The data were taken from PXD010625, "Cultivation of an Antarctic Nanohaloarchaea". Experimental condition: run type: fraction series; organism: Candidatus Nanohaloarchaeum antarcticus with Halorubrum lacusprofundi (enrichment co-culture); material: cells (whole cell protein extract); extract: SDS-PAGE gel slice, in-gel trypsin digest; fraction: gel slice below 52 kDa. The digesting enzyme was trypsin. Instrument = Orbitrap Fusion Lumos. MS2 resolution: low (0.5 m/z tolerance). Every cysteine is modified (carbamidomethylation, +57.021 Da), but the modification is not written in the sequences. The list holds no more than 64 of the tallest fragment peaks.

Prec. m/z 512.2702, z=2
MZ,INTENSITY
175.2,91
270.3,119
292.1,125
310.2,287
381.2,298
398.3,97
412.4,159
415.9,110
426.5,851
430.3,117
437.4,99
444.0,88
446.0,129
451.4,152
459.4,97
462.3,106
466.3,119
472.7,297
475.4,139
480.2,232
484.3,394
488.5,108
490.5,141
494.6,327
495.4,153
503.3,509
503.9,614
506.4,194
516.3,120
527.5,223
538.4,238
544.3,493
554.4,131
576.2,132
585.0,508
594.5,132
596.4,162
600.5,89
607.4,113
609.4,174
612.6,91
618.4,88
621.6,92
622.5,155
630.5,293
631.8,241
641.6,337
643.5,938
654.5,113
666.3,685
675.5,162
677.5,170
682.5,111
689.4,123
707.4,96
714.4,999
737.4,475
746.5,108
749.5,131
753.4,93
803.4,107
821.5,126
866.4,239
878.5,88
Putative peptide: GDHAVNIAAR, probability 99%
Mods: none | Formula: C42H70N16O14 | Calculated mass: 1022.5257 Da | Mass error: +0.1 ppm | Precursor neutral mass: 1022.526 Da | Termini: one end was not made by the enzyme
Fragment annotation: y1 (175.2), b3-H2O (292.1), b3 (310.2), b4 (381.2), y8²⁺ (426.5), y4 (430.3), b5-H2O (462.3), b5 (480.2), p-H2O²⁺ (503.3), y5 (544.3), y6 (643.5), b7-H2O (689.4), b7 (707.4), y7 (714.4)